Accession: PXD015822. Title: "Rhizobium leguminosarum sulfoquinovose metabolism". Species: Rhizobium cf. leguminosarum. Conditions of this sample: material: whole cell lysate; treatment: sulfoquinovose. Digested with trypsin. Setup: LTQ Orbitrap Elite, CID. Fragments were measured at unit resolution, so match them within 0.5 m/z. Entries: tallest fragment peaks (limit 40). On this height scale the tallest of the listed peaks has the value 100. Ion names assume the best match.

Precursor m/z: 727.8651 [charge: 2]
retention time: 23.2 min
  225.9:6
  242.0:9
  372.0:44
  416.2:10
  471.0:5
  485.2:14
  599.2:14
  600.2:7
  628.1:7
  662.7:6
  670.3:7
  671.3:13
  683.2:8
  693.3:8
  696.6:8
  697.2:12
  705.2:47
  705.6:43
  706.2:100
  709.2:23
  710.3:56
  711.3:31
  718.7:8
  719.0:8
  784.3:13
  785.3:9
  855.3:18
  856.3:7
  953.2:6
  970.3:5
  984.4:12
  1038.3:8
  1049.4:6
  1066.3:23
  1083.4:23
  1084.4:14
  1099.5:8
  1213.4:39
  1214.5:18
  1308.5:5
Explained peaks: y3 +PQK (372.0); y4 +L (485.2); y5 +N (599.2); y6 +A (670.3); y7 +N (784.3); y8 +A (855.3); y9 +E (984.4); y10 +D (1099.5); y11 +N (1213.4); b2 +IQ (242.0); b4 +ND (471.0); b5 +E (600.2); b9 (970.3); b10 +L (1083.4); b12 +PQ (1308.5); b9-NH3 (953.2); b10-NH3 (1066.3); y12^2 or b6 (671.3); precursor-H2O^2 (719.0); b10 iso1 (1084.4); y11 iso1 (1214.5)
Sequence: IQNDEANANLPQK 0.99
PTMs: none
Calculated mass: 1453.7161 Da
Precursor error: -0.3 ppm
Matched intensity: 43%
Residues whose order the peaks leave open: I1-Q2, P11-Q12